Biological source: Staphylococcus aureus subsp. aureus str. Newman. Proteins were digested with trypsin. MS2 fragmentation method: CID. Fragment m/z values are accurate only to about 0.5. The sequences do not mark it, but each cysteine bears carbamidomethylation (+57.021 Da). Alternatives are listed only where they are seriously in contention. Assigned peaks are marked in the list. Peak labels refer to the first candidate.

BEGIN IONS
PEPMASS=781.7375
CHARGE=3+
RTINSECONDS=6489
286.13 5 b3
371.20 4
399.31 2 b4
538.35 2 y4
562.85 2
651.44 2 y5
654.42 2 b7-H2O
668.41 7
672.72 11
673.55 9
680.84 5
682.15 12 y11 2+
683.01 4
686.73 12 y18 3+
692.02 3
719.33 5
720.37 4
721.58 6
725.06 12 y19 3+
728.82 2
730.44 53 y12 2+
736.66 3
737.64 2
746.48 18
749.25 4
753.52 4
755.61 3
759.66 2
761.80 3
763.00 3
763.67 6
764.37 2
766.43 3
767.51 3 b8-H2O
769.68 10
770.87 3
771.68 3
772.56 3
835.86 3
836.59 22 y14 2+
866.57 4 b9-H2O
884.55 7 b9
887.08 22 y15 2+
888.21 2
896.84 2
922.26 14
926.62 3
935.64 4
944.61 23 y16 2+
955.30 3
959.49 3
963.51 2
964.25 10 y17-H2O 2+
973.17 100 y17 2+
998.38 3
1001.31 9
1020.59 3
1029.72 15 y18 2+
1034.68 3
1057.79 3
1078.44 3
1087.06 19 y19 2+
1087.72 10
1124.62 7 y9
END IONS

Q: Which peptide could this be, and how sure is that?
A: GIDIGDTIVPHTPFTQLSEHR(+10.01) (0.99)

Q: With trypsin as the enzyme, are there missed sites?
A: Missed cleavages: none.